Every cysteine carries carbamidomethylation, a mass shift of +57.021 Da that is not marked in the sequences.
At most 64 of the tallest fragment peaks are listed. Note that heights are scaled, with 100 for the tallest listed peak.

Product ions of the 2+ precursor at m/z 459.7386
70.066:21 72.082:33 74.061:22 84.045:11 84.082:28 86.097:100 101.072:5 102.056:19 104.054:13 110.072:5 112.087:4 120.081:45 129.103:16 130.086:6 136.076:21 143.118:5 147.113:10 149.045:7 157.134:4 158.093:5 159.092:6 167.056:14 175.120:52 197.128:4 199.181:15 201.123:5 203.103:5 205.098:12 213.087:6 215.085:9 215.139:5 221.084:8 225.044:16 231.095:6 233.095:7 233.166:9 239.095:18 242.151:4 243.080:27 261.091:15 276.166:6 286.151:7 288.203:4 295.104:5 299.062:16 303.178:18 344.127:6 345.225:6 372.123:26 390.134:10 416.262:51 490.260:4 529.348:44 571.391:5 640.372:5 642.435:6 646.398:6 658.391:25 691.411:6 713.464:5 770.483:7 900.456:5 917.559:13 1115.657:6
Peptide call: EMEQLLR [0.85]
Modified residues: none
Molecular formula: C38H67N11O13S
Intensity explained: 40%
Bond coverage: 4 of 6
Measured neutral mass: 917.463 Da
Order not shown by the fragments: E1-M2, Q4-L5
Assigned peaks: 84.045 is imm(E-18) | 86.097 is imm(L/I) | 101.072 is imm(Q) | 102.056 is a1 | 104.054 is imm(M) | 112.087 is imm(R-17) | 158.093 is y1-17 | 175.120 is y1 | 233.095 is a2 | 243.080 is b2-18 | 261.091 is b2 | 288.203 is y2 | 372.123 is b3-18 | 390.134 is b3 | 529.348 is y4 | 658.391 is y5

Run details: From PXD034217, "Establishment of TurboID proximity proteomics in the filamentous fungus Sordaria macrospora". The sample was taken from Sordaria macrospora. The sample: material: mycelium; medium: Sordaria Westergaard's medium with 50 nM biotin and 40 mg/L arginine; time: 4 days growth; treatment: biotin boost 10 µM, 30 min; extract: biotin affinity purification (Strep-Tactin). Digested with trypsin. Acquired on Q Exactive HF. Peaks come from MaxQuant's processed lists, in which most multiply charged fragments are given as 1+.